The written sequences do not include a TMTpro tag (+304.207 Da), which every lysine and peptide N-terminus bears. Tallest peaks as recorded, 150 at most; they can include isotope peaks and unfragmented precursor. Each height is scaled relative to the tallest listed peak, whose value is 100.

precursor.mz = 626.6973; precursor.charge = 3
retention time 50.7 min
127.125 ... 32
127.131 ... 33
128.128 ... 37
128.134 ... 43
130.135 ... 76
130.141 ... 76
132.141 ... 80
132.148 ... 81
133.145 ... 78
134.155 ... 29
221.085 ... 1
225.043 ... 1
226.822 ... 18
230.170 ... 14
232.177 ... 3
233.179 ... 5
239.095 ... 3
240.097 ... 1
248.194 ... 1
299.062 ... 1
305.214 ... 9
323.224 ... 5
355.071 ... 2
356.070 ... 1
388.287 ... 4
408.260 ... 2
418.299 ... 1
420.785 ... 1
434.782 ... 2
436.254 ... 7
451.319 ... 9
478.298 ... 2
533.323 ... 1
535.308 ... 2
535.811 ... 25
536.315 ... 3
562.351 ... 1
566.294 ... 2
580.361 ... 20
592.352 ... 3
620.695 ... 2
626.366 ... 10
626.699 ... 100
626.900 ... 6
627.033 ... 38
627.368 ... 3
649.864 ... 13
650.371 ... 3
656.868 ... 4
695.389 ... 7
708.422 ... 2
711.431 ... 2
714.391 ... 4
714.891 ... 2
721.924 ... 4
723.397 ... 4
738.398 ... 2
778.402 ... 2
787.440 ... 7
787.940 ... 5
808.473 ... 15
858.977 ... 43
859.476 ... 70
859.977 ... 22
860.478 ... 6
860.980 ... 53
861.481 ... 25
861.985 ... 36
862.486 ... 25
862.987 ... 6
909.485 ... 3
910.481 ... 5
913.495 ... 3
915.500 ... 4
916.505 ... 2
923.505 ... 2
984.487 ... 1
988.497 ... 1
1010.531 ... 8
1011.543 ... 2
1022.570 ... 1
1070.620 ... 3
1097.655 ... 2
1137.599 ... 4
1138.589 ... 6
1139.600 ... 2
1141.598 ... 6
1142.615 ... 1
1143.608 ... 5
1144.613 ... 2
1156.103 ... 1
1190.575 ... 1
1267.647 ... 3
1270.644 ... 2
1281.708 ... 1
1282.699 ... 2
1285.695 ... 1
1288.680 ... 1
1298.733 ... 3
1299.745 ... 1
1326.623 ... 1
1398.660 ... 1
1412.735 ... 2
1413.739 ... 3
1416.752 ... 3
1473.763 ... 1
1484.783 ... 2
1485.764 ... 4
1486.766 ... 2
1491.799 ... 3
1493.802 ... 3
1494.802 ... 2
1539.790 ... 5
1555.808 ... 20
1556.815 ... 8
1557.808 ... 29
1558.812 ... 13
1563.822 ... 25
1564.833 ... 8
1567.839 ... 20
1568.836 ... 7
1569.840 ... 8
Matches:
* MKSDLDEK (99%)
Modifications: only the fixed ones; Chemical formula: C63[13C]21H143N13[15N]6O25S; Calculated mass: 1877.0750 Da; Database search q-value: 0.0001; Species: Bdellovibrio bacteriovorus
Peak identities: 626.699: parent 3+ | 132.148: reporter ion | 132.141: reporter ion | 133.145: reporter ion | 130.135: reporter ion | 130.141: reporter ion | 128.134: reporter ion | 627.033: parent 3+ iso1 | 128.128: reporter ion | 127.131: reporter ion | 127.125: reporter ion | 134.155: reporter ion | 535.811: b4 2+ | 580.361: y2 | 808.473: y4 | 649.864: b6 2+ | 451.319: y1 | 305.214: intact tag | 1010.531: y6 | 695.389: y3 | 436.254: b1 | 721.924: y7 2+ | 714.391: b7 2+ | 536.315: b4 2+ iso1 | 650.371: b6 2+ iso1 | 1070.620: b4 | 1298.733: b6 | 592.352: b5 2+ | 627.368: parent 3+ iso2 | 923.505: y5 | 714.891: b7 2+ iso1 | 620.695: parent-H2O 3+ | 434.782: b2 2+ | 408.260: a1 | 478.298: b3 2+ | 1011.543: y6 iso1 | 1281.708: b6-NH3 | 562.351: y2-H2O | 1299.745: b6 iso1

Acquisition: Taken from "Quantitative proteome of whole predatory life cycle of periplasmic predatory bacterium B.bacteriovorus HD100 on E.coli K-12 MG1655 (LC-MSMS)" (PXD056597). Origin (species): Bdellovibrio bacteriovorus HD100. Experimental condition: strain: HD100 and K-12 MG1655; material: cell pellet; genotype: wild type; medium: Ca/HEPES buffer. Proteins were subjected to digestion with trypsin. Mass spectrometer used: Orbitrap Fusion Lumos.